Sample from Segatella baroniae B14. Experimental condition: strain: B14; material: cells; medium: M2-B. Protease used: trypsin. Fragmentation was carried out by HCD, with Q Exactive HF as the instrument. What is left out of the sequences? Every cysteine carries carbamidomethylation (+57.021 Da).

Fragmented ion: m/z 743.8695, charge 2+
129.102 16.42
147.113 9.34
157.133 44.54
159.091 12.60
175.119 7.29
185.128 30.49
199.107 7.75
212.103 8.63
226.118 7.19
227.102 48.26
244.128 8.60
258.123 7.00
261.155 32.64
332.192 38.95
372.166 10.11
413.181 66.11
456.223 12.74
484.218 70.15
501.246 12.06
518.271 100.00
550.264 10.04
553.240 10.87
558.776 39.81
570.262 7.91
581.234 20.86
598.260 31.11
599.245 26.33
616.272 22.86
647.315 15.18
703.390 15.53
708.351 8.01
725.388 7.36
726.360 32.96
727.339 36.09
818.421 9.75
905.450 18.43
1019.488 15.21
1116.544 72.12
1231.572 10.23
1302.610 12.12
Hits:
1. AIADPNSDANMVLR (99%)
Modifications: none
Calculated monoisotopic mass: 1485.7246 Da
Bonds covered: 9 of 13
Protein: Putative polysaccharide biosynthesis protein (PBR_1868, D8DUW5)
Residues: 740-753
Annotation:
129.102 16.42 "unassigned"
147.113 9.34 "unassigned"
157.133 44.54 "a2"
159.091 12.60 "unassigned"
175.119 7.29 "y1"
185.128 30.49 "b2"
199.107 7.75 "unassigned"
212.103 8.63 "unassigned"
226.118 7.19 "unassigned"
227.102 48.26 "unassigned"
244.128 8.60 "unassigned"
258.123 7.00 "unassigned"
261.155 32.64 "unassigned"
332.192 38.95 "unassigned"
372.166 10.11 "unassigned"
413.181 66.11 "unassigned"
456.223 12.74 "unassigned"
484.218 70.15 "unassigned"
501.246 12.06 "y9-H2O++"
518.271 100.00 "unassigned"
550.264 10.04 "y10-NH3++"
553.240 10.87 "unassigned"
558.776 39.81 "y10++"
570.262 7.91 "unassigned"
581.234 20.86 "unassigned"
598.260 31.11 "unassigned"
599.245 26.33 "internal PNSDAN"
616.272 22.86 "unassigned"
647.315 15.18 "unassigned"
703.390 15.53 "y6"
708.351 8.01 "y13++"
725.388 7.36 "unassigned"
726.360 32.96 "unassigned"
727.339 36.09 "unassigned"
818.421 9.75 "y7"
905.450 18.43 "y8"
1019.488 15.21 "y9"
1116.544 72.12 "y10"
1231.572 10.23 "y11"
1302.610 12.12 "y12"